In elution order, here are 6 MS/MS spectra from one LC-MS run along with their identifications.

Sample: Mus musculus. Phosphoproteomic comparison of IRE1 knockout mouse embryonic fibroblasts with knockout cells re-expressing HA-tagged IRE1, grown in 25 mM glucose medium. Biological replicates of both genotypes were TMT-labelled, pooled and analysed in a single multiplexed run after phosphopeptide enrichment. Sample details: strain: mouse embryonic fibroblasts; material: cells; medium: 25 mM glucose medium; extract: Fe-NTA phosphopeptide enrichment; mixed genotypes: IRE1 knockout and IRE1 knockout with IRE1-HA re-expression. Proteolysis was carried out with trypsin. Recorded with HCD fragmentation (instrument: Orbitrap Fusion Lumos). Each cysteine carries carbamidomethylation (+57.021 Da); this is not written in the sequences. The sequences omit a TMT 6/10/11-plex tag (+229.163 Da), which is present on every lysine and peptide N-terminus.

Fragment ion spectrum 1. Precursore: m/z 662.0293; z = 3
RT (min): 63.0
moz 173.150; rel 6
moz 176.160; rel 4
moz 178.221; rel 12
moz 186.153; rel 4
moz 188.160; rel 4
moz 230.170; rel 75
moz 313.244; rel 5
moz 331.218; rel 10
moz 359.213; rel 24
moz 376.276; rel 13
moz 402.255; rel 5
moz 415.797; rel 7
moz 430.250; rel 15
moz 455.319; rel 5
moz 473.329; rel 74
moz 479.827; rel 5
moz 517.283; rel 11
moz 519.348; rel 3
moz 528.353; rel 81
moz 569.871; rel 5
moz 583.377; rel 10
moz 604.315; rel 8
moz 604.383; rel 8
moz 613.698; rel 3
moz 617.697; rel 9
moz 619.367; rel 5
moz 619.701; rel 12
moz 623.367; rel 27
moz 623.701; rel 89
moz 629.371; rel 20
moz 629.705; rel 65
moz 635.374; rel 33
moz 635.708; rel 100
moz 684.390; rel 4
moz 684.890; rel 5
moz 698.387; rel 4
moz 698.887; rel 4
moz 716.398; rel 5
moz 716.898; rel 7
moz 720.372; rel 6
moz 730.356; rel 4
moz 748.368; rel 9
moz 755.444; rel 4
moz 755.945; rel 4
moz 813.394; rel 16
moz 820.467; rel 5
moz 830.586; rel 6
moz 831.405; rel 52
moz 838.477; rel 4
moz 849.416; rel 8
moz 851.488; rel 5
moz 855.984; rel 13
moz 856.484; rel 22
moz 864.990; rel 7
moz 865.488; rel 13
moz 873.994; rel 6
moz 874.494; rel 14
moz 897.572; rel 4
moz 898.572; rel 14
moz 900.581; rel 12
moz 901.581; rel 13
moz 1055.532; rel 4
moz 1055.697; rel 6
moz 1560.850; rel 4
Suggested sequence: EASSGST(+79.97)PQKPK
Reliability: very high
Other candidates: none close
PTMs: phosphorylation on T7 | Calculated monoisotopic mass: 1983.0647 Da | Cleavages seen: 10 of 11 | From protein: Treacle protein (Tcof1, O08784) | Position in protein: 1108-1119 | Protein's organism: Mus musculus | Residues whose order the peaks leave open: G5-S6
What each peak is: {"230.170": "intact tag", "331.218": "a1", "359.213": "b1", "376.276": "y1", "402.255": "a2", "415.797": "y3++", "430.250": "b2", "455.319": "y2-H2O", "473.329": "y2", "479.827": "y4++", "517.283": "b3", "528.353": "y5++", "569.871": "y6-H3PO4++", "583.377": "int PQK", "604.315": "b4", "629.371": "precursor-H3PO4+++", "720.372": "a6", "730.356": "b6-H2O", "748.368": "b6", "830.586": "y3", "831.405": "b7-H3PO4", "1055.697": "y5"}

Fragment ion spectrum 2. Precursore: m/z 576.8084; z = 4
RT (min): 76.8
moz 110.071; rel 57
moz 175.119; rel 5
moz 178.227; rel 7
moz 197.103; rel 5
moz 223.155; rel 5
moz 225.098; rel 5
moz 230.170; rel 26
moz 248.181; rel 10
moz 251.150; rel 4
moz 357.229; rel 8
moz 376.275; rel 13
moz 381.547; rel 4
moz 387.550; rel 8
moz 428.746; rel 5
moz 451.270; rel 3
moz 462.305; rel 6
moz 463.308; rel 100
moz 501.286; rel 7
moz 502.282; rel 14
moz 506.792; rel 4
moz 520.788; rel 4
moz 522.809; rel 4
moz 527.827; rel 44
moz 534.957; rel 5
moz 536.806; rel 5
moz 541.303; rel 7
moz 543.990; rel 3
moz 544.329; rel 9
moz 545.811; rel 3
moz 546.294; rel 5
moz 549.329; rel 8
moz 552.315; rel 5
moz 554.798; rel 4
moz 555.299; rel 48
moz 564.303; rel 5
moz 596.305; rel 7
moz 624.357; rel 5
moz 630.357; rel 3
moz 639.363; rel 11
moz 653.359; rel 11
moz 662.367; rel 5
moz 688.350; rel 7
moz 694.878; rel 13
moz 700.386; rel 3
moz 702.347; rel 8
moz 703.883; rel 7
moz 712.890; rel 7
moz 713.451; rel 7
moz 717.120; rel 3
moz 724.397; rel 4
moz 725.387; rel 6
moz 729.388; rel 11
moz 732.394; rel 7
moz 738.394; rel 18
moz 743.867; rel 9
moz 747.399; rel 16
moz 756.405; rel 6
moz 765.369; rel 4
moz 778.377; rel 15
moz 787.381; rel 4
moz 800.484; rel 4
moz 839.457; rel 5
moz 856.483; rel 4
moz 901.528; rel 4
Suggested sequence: SANPTRPSS(+79.97)PVTSHISK
Reliability: high
Other candidates: none close
PTMs: phosphorylation on S9 | Calculated monoisotopic mass: 2303.2041 Da | Cleavages seen: 10 of 16 | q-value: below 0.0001 | From protein: Ubiquitin carboxyl-terminal hydrolase BAP1 (Bap1, Q99PU7) | Position in protein: 512-528 | Protein's organism: Mus musculus | Residues whose order the peaks leave open: S1-N3, P4-T5, P7-S8, P10-V11, H14-I15
What each peak is: {"110.071": "immonium H", "197.103": "int SH-CO", "223.155": "y2-H2O++", "225.098": "int SH", "230.170": "intact tag", "251.150": "int HI", "357.229": "y4++", "376.275": "y1", "428.746": "b6++", "451.270": "y6++", "463.308": "y2", "502.282": "b3", "520.788": "b8++", "549.329": "y8++", "552.315": "precursor-H3PO4++++", "555.299": "b9-H3PO4++", "653.359": "b11-H3PO4++", "700.386": "b5", "702.347": "b11++", "703.883": "b12-H3PO4++", "713.451": "y4", "743.867": "b12-H2O++", "747.399": "b13-H3PO4++", "787.381": "b13-H2O++", "800.484": "y5", "839.457": "b6-NH3", "856.483": "b6", "901.528": "y6"}

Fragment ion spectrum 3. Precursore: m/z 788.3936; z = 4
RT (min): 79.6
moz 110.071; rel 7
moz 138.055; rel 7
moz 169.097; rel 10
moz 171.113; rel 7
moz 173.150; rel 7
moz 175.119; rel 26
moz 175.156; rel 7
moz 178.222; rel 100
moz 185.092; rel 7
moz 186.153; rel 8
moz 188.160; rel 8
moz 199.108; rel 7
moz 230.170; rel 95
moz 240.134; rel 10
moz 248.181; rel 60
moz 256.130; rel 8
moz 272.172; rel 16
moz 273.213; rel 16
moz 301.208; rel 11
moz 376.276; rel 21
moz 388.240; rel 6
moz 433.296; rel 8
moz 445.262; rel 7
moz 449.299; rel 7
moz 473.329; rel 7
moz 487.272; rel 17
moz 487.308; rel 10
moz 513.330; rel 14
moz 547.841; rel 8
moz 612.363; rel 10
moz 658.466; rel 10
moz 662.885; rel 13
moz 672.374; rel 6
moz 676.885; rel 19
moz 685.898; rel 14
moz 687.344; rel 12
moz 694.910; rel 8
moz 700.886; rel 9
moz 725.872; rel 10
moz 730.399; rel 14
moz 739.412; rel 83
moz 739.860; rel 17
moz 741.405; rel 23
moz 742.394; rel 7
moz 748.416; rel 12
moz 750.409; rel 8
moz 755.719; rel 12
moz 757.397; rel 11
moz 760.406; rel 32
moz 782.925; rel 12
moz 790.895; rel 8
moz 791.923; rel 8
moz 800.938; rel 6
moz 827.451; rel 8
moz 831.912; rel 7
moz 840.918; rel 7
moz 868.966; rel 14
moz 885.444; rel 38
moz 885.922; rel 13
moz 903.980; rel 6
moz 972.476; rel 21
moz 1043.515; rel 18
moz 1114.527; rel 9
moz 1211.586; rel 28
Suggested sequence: AKPAAQS(+79.97)EEETATSPAASPTPQSAER
Reliability: high
Other candidates: none close
PTMs: phosphorylation on S7 | Calculated monoisotopic mass: 3149.5284 Da | Cleavages seen: 11 of 25 | From protein: Eukaryotic translation initiation factor 3 subunit B (Eif3b, Q8JZQ9) | Position in protein: 62-87 | Protein's organism: Mus musculus | Residues whose order the peaks leave open: P3-A5, S7-E9, E10-T11, A12-A16, P19-T20, P21-E25
What each peak is: {"175.119": "y1", "230.170": "intact tag", "240.134": "int PAA", "256.130": "int SPA", "273.213": "a1", "301.208": "b1", "449.299": "b5++", "513.330": "b6++", "547.841": "b7-H3PO4++", "612.363": "b8-H3PO4++", "658.466": "b2", "676.885": "b9-H3PO4++", "687.344": "y6", "725.872": "b9++", "741.405": "b10-H3PO4++", "791.923": "b11-H3PO4++", "827.451": "b12-H3PO4++", "831.912": "b11-H2O++", "840.918": "b11++", "885.444": "y8", "972.476": "y9", "1043.515": "y10"}

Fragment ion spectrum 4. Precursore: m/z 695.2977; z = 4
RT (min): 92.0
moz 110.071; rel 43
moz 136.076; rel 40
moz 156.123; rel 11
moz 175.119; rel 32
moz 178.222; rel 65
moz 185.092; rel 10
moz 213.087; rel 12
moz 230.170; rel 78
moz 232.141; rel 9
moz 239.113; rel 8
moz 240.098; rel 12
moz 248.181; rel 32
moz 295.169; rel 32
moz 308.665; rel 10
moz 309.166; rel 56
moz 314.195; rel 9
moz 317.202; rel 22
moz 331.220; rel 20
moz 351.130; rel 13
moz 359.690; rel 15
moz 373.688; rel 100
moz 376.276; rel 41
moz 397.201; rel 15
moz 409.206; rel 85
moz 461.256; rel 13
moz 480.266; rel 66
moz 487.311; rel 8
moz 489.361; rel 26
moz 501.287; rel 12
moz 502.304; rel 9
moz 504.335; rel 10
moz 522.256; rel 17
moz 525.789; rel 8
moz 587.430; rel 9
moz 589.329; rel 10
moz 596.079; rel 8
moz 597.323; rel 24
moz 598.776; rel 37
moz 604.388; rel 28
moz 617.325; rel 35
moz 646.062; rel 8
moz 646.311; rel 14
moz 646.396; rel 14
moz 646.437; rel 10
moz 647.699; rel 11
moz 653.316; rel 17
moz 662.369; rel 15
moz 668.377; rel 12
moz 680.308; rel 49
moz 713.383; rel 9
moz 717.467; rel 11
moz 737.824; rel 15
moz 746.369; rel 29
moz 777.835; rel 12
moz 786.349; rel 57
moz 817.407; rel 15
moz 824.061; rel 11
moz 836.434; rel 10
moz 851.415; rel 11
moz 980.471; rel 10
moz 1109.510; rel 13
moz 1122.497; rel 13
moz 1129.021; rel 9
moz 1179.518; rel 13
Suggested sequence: SYHEAYEPDYGGGYS(+79.97)PSYDRR
Reliability: high
Other candidates: none close
PTMs: phosphorylation on S15 | Calculated monoisotopic mass: 2777.1598 Da | Cleavages seen: 10 of 20 | From protein: Tight junction protein 2 (Tjp2, Q9Z0U1) | Position in protein: 225-245 | Protein's organism: Mus musculus | Residues whose order the peaks leave open: P8-S15, P16-D19
What each peak is: {"110.071": "immonium H", "136.076": "immonium Y", "175.119": "y1", "185.092": "int PS", "213.087": "int PD", "230.170": "intact tag", "309.166": "b3++", "314.195": "y2-NH3", "317.202": "b1", "331.220": "y2", "373.688": "b4++", "397.201": "y6++", "409.206": "b5++", "480.266": "b2", "589.329": "a3", "598.776": "y11-H3PO4++", "617.325": "b3", "680.308": "y12-H3PO4++", "737.824": "y13-H3PO4++", "746.369": "b4", "786.349": "y14-H3PO4++", "817.407": "b5", "980.471": "b6", "1109.510": "b7"}

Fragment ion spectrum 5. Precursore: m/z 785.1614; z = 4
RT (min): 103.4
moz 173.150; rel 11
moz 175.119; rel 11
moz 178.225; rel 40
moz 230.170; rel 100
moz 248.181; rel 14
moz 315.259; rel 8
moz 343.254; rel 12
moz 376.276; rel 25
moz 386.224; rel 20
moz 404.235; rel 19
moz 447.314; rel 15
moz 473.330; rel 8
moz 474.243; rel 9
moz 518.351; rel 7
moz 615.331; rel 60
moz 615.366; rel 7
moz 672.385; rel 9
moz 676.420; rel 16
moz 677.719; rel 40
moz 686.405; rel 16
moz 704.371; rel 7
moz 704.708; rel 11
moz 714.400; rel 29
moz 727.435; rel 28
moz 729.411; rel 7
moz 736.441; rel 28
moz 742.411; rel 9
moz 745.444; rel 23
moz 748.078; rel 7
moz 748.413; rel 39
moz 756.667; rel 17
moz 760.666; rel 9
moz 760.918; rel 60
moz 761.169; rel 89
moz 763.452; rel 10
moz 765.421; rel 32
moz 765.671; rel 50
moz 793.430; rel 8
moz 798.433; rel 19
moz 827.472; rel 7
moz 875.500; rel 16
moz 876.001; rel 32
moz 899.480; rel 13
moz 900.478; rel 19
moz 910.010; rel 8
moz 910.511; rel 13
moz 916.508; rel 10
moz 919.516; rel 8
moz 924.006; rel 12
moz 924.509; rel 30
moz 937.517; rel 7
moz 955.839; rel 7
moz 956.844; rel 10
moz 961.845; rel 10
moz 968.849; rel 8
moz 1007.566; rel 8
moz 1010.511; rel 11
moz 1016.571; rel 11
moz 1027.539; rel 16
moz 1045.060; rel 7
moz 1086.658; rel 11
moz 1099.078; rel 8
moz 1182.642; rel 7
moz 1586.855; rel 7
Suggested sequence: SSPNVANQPPS(+79.97)PGGKGPYTSGTAAK
Reliability: high
Other candidates: none close
PTMs: phosphorylation on S11 | Calculated monoisotopic mass: 3136.6163 Da | Cleavages seen: 11 of 24 | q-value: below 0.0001 | From protein: Afadin (Afdn, Q9QZQ1) | Position in protein: 1172-1196 | Protein's organism: Mus musculus | Residues whose order the peaks leave open: S1-S2, P3-N4, A6-N7, P9-S11, P12-T19, G21-T22
What each peak is: {"230.170": "intact tag", "376.276": "y1", "386.224": "b2-H2O", "404.235": "b2", "447.314": "y2", "518.351": "y3", "615.331": "b4", "676.420": "y5", "686.405": "a5", "704.371": "y17+++", "704.708": "y17+++ isotope", "714.400": "b5", "745.444": "y6-H2O", "760.666": "precursor-H3PO4++++", "763.452": "y6", "875.500": "y14++", "876.001": "y14++ isotope", "899.480": "b7", "910.010": "y15-H3PO4++", "910.511": "y15-H3PO4++ isotope", "1010.511": "b8-NH3", "1027.539": "b8"}

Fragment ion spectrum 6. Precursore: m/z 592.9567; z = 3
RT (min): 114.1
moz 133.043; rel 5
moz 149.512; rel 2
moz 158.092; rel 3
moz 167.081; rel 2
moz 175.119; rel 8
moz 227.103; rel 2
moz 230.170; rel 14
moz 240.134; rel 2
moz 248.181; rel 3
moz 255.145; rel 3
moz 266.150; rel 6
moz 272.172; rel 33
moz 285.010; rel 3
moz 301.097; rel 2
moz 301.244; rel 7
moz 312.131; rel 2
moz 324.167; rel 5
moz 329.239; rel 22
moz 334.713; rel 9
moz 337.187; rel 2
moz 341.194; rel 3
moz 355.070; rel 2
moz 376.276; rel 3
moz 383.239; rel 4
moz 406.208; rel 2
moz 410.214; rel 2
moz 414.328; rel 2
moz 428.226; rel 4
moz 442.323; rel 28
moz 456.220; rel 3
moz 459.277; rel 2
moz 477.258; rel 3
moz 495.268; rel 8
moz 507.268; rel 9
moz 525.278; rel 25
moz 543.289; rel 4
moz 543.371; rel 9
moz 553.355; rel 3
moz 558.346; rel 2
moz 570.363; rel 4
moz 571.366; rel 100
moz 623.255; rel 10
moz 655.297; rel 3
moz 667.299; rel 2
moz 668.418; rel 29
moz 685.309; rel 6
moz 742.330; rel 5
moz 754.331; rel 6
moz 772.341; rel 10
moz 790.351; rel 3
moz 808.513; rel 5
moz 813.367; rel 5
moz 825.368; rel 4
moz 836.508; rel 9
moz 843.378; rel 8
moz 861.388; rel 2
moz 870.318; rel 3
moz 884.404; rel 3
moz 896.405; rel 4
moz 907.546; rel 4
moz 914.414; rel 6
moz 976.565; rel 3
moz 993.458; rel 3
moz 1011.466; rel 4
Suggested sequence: VIEPPAASCPSS(+79.97)PR
Reliability: high
Other candidates: none close
PTMs: phosphorylation on S12 | Calculated monoisotopic mass: 1775.8480 Da | Cleavages seen: 9 of 13 | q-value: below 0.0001 | From protein: Ral guanine nucleotide dissociation stimulator-like 3 (Rgl3, Q3UYI5) | Position in protein: 499-512 | Protein's organism: Mus musculus | Residues whose order the peaks leave open: P5-A6, S8-C9, P10-S12
What each peak is: {"133.043": "immonium C(cam)", "158.092": "y1-NH3", "175.119": "y1", "227.103": "int EP", "230.170": "intact tag", "240.134": "int PAA", "255.145": "y2-NH3", "266.150": "int PPA", "272.172": "y2", "301.244": "a1", "312.131": "y5++", "329.239": "b1", "337.187": "int PPAA", "341.194": "y3-H3PO4", "414.328": "a2", "428.226": "y4-H3PO4", "442.323": "b2", "525.278": "y5-H3PO4", "543.371": "a3", "553.355": "b3-H2O", "571.366": "b3", "623.255": "y5", "668.418": "b4", "685.309": "y6-H3PO4", "772.341": "y7-H3PO4", "808.513": "a6", "836.508": "b6", "843.378": "y8-H3PO4", "870.318": "y7", "907.546": "b7", "914.414": "y9-H3PO4", "976.565": "b8-H2O", "1011.466": "y10-H3PO4"}